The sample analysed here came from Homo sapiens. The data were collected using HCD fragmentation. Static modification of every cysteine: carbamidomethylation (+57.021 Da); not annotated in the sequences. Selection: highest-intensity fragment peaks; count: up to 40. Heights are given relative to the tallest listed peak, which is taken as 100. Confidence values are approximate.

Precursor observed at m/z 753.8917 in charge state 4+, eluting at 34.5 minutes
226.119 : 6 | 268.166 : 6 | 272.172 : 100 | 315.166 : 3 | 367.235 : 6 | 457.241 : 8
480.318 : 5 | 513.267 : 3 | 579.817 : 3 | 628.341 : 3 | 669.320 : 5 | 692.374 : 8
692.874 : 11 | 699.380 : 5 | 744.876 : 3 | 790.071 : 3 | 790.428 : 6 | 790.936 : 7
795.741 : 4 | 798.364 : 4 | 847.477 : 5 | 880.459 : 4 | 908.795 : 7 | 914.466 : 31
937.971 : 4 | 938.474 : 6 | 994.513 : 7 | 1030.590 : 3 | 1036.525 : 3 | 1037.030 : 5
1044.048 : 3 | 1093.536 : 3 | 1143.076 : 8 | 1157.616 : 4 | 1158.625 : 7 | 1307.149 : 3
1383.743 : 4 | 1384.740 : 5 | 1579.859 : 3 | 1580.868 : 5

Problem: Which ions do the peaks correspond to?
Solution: y2 = 272.172, y5 = 628.341, y6 = 699.380, y15 2+ = 880.459, y16 2+ = 937.971, y17 2+ = 994.513, y18 2+ = 1044.048, y25 3+ = 938.474, b3 = 315.166, b5 = 457.241, b7 = 669.320, b8 = 798.364, b10 2+ = 513.267, b19 2+ = 1036.525, b20 2+ = 1093.536, b22 3+ = 795.741, b25 3+ = 914.466, b19 2+ isotope = 1037.030

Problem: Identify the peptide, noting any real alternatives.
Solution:
1. KADAAPDEKVLDSGFREIENKAIQDPR, probability 99%

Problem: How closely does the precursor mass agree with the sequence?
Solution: The m/z calculates to 753.8901, so the error is +2.1 ppm.

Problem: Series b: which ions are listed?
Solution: b3, b5, b7, b8, b10, b19, b20, b22 and b25.

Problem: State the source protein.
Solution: Polymeric immunoglobulin receptor (PIGR, P01833), residues 577 to 603.